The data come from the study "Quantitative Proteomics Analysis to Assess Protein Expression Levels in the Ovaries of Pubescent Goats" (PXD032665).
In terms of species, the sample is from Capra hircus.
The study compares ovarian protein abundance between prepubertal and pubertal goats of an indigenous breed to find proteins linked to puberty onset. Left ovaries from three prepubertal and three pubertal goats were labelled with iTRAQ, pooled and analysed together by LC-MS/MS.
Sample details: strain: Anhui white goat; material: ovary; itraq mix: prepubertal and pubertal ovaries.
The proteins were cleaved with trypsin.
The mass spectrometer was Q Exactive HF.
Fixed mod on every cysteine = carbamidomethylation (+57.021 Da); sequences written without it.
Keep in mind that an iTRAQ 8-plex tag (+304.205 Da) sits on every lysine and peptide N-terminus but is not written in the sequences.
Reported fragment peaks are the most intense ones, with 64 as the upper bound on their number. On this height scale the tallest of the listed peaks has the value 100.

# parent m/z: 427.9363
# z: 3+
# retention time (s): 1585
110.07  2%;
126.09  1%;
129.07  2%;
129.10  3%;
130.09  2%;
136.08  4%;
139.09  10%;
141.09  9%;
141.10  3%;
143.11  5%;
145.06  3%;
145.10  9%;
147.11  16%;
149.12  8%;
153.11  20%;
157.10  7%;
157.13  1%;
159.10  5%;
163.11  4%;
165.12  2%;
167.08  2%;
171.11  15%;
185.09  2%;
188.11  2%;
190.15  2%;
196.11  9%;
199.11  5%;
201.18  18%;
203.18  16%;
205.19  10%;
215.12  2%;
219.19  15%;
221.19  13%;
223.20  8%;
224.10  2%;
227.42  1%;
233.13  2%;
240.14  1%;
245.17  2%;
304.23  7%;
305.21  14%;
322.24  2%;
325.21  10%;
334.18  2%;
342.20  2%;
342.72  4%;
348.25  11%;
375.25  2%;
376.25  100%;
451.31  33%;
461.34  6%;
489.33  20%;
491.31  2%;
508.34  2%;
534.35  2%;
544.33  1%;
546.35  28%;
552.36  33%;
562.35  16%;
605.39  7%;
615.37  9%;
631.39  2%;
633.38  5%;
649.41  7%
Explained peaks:
  376.25 b1
  451.31 y1
  552.36 y2
  546.35 b3
  489.33 b2
  171.11 internal-LG
  305.21 tag ion
  348.25 a1
  325.21 y3++
  615.37 b4-H2O
  605.39 a4
  649.41 y3
  157.10 internal-SP-CO
  461.34 a2
  633.38 b4
  199.11 internal-PT
  145.06 internal-GS
  534.35 y2-H2O
  167.08 internal-SP-H2O
  185.09 internal-SP
Putative IDs:
1) ALGSPTK	very strong, 99%
Monoisotopic mass: 1280.7914 Da
Precursor error: -3.3 ppm
Backbone bonds with an ion: 6 of 6
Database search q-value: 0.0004